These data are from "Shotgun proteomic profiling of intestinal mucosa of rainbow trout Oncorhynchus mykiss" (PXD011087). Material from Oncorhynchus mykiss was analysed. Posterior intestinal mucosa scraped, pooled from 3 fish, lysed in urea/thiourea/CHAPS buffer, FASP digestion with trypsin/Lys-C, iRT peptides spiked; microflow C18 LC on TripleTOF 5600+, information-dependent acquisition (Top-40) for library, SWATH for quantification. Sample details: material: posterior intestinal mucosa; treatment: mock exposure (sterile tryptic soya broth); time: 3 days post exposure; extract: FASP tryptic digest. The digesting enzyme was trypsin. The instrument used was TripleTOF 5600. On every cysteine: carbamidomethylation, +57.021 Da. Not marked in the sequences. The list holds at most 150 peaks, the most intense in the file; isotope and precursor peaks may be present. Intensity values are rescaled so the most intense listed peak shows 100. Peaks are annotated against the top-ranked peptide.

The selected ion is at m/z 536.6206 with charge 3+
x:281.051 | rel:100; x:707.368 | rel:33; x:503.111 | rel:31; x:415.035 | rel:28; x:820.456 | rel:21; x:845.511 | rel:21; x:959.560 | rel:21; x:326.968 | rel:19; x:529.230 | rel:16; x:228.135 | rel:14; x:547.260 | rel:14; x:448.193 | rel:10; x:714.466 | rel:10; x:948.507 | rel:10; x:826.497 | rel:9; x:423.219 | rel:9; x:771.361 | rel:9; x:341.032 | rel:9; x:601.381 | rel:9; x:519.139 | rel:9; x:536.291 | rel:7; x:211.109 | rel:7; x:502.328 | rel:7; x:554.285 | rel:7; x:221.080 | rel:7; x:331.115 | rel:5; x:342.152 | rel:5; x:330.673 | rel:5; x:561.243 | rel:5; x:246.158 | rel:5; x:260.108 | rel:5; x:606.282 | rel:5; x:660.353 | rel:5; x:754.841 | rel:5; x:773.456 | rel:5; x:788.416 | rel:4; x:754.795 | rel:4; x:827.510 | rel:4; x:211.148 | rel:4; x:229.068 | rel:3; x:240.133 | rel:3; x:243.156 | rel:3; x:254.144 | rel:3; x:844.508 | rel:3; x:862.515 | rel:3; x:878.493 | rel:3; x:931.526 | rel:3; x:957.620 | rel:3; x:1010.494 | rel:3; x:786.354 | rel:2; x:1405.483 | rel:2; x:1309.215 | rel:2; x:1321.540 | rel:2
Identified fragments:
ion	m/z
b2	260.108
y3	423.219
b4	448.193
b5	547.260
y6	707.368
b7-NH3	771.361
y7	820.456
y8	948.507
Best candidate: VCSTVLQLGNIEFK
Match probability: 0.99
Modified residues: only the fixed ones
Chemical formula: C71H118N18O22S
Calculated monoisotopic mass: 1606.8389 Da
Precursor error: +0.7 ppm
Intensity explained: 20%
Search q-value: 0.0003
Precursor neutral mass: 1606.840 Da
Stretches of unproven order: V1-C2, S3-T4, G9-I11, E12-K14